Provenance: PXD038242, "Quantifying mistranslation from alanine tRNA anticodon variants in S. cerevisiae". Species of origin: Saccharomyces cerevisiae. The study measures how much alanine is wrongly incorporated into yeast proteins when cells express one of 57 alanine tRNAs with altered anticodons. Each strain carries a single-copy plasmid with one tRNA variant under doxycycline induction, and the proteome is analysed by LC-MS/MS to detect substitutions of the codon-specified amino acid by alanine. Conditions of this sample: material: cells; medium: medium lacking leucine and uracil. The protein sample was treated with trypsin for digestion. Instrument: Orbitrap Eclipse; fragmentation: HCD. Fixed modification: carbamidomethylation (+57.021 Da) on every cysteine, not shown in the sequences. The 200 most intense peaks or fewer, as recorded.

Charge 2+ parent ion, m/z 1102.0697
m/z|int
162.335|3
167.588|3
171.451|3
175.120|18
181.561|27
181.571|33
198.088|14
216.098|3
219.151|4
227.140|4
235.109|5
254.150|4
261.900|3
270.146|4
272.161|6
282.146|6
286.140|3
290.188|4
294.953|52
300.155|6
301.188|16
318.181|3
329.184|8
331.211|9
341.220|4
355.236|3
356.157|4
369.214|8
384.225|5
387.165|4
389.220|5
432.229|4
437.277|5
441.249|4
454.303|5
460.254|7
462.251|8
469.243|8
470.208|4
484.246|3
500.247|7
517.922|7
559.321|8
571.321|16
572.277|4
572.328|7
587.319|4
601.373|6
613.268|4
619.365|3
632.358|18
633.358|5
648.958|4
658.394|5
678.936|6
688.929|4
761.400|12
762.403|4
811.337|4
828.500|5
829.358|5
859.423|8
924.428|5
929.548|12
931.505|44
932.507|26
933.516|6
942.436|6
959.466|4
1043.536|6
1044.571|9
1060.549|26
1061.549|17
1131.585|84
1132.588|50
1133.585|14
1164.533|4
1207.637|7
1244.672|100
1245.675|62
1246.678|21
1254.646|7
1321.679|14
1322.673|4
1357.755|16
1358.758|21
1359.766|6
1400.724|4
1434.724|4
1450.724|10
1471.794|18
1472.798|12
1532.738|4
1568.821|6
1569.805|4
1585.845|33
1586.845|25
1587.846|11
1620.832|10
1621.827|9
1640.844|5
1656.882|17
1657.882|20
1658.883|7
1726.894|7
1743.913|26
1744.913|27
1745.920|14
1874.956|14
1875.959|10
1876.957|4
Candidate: GTGLMSANNIIAEGIEK[Acetyl]MGVR (high)
Modified residues: acetylation on K17
Molecular formula: C92H159N27O31S2
Precursor error: +5.1 ppm
Bond coverage: 16 of 20
Species: Saccharomyces cerevisiae
Measured neutral mass: 2202.125 Da
Order not fixed by the main ion series: G1-G3, G14-I15, G19-V20
Peak annotations:
  175.120 y1
  331.211 y3
  462.251 y4
  632.358 y5
  761.400 y6
  931.505 y8
  1060.549 y9
  1131.585 y10
  1244.672 y11
  1357.755 y12
  1471.794 y13
  1585.845 y14
  1656.882 y15
  1743.913 y16
  1874.956 y17
  216.098 b3
  329.184 b4
  959.466 b10
  1568.821 y14-NH3
  1726.894 y16-NH3
  198.088 b3-H2O
  829.358 b9-NH3
  942.436 b10-NH3
  301.188 a4
  254.150 internal TGL-H2O
  272.161 internal TGL
  282.146 internal EK[Acetyl]-H2O
  300.155 internal EK[Acetyl]
  341.220 internal NII
  387.165 internal SANN
  633.358 y5 M+1
  762.403 y6 M+1
  932.507 y8 M+1
  933.516 y8 M+2
  1061.549 y9 M+1
  1132.588 y10 M+1
  1133.585 y10 M+2
  1245.675 y11 M+1
  1246.678 y11 M+2
  1358.758 y12 M+1
  1359.766 y12 M+2
  1472.798 y13 M+1
  1586.845 y14 M+1
  1587.846 y14 M+2
  1657.882 y15 M+1
  1658.883 y15 M+2
  1744.913 y16 M+1
  1745.920 y16 M+2
  1875.959 y17 M+1
  1876.957 y17 M+2